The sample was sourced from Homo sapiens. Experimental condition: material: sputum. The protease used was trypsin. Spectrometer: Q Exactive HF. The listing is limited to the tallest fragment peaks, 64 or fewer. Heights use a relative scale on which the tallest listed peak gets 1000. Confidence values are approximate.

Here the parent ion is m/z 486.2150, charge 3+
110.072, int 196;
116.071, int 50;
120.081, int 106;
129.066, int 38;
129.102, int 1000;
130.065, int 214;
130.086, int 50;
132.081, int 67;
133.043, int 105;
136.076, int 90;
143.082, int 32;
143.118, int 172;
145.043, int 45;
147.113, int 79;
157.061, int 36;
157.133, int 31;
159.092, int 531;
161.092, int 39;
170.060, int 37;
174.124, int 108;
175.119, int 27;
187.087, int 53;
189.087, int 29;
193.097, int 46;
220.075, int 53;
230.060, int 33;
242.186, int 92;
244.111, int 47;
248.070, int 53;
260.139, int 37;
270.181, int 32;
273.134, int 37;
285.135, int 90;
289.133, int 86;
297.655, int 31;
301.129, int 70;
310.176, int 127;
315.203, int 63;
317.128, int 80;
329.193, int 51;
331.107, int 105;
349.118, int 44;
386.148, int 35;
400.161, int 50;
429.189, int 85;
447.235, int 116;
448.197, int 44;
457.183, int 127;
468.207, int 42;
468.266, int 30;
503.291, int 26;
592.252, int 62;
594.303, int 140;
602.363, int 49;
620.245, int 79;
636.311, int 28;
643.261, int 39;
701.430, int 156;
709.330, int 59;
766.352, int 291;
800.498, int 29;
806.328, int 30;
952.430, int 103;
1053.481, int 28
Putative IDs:
1. (cam)-VC(cam)STWGDFHYK, 0.90
Molecular formula: C66H89N17O19S; Calculated monoisotopic mass: 1455.6241 Da; Precursor mass error: -0.7 ppm; Share of listed intensity explained: 68%; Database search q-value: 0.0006; Protein match: Mucin-5B (MUC5B, Q9HC84); Location: 76-86; Observed mass: 1455.623 Da
Matched peaks:
a1: 129.102
W immonium: 159.092
y6: 766.352
H immonium: 110.072
y4: 594.303
y2: 310.176
int(GDFH): 457.183
y3: 447.235
F immonium: 120.081
C(cam) immonium: 133.043
int(C(cam)ST-H2O): 331.107
y7: 952.430
int(FH): 285.135
Y immonium: 136.076
a2: 289.133
b2: 317.128
y1: 147.113
int(HY): 301.129
y5: 709.330
int(C(cam)S): 248.070
int(C(cam)S-CO): 220.075
y1-NH3: 130.086
int(DFH): 400.161
int(FHY): 448.197
int(C(cam)ST): 349.118
y7-NH3++: 468.207
int(ST-CO): 161.092
int(HY-CO): 273.134
b3-H2O: 386.148
int(C(cam)S-H2O): 230.060
y4++: 297.655
int(ST): 189.087
y8: 1053.481